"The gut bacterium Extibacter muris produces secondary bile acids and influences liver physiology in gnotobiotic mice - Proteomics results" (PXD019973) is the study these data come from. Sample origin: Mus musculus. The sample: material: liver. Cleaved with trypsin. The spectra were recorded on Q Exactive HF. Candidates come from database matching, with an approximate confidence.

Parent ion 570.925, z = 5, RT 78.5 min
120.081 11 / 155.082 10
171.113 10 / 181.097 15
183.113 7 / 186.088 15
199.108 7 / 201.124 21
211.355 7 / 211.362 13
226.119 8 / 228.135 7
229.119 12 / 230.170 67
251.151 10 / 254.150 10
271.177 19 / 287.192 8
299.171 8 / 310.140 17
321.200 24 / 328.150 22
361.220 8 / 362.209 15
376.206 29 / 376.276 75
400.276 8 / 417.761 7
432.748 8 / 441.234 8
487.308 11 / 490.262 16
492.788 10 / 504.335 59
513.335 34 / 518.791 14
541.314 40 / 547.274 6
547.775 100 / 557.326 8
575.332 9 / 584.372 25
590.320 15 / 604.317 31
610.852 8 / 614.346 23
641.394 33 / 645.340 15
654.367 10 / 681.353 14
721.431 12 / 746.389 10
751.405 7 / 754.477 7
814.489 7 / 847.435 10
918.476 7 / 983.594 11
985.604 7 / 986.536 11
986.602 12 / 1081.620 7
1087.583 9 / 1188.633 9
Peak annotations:
b(3)+ 186.088
int GGL 228.135
whole tag 230.170
a(4)+ 271.177
b(4)+ 299.171
int PTE-H2O 310.140
y(3)++ 321.200
int PTE 328.150
y(1)+ 376.276
int PTEI 441.234
y(2)-NH3+ 487.308
y(6)++ 492.788
y(2)+ 504.335
y(7)++ 541.314
y(3)+ 641.394
int GDK(+229.16)D 645.340
y(4)+ 754.477
y(7)+ 1081.620
ID: AGGLATTGDK(+229.16)DILDIVPTEIHQK(+229.16) (90%)
PTMs: a TMT 6/10/11-plex tag on K10 and a TMT 6/10/11-plex tag on K23
Formula: C120[13C]8H214N30[15N]2O40
Explained intensity: 41%
Bonds covered: 8 of 22
Precursor neutral mass: 2849.589 Da